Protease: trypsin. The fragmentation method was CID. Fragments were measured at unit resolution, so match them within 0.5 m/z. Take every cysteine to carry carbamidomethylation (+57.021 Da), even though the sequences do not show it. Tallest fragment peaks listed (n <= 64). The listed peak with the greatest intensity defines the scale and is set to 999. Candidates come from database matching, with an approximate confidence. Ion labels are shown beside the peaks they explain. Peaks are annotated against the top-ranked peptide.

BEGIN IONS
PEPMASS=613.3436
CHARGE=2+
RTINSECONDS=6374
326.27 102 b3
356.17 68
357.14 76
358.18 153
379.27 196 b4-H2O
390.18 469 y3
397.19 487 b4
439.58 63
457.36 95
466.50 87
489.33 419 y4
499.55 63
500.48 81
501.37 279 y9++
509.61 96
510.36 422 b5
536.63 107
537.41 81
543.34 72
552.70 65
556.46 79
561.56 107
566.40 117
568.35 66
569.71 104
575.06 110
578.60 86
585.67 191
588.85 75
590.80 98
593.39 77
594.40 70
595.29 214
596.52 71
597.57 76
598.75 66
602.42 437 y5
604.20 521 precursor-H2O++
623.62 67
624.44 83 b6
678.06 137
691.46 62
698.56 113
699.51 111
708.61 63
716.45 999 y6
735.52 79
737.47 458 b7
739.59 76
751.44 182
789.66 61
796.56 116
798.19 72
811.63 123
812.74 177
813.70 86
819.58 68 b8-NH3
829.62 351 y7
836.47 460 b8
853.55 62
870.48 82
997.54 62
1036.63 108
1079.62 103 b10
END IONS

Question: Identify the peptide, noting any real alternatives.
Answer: (-17.03)-QITALNIVNEK (0.99)

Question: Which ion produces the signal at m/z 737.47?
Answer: The identity of the m/z 737.47 peak is b7: the first 7 residues (QITALNI), charge 1+.

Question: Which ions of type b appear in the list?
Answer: b3, b4, b5, b6, b7, b8 and b10.

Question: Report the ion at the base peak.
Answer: m/z 716.45 is labelled y6, which refers to the last 6 residues (NIVNEK), charge 1+.

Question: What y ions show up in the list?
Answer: y3, y4, y5, y6, y7 and y9.